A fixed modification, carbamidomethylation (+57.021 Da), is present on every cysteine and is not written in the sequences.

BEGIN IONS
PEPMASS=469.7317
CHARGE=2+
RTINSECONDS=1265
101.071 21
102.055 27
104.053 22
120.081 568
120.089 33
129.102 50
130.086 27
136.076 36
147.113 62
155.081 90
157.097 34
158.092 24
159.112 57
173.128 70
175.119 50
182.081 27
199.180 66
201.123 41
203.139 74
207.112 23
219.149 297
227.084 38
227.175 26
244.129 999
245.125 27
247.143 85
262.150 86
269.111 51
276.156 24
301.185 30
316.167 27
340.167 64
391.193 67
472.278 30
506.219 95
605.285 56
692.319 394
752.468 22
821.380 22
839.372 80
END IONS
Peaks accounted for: y_1 +R = 175.119 | y_2 +S = 262.150 | y_3 +E = 391.193 | y_4 +D = 506.219 | y_5 +V = 605.285 | y_6 +S = 692.319 | b_2 +VF = 247.143 | y_1-NH3 = 158.092 | y_2-NH3 = 245.125 | y_7-H2O = 821.380 | b_3-H2O = 316.167 | a_2 = 219.149 | E immonium = 102.055 | F immonium = 120.081
Proposed peptides:
1. VFSVDESR | 0.99
Modifications: none
Calculated mass: 937.4505 Da
Matched intensity: 46%
Cleavages seen: 6 of 7
Measured neutral mass: 937.449 Da
Order not shown by the fragments: V1-F2

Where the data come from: The protein sample was treated with trypsin for digestion. Run on Q Exactive HF, fragmented with HCD.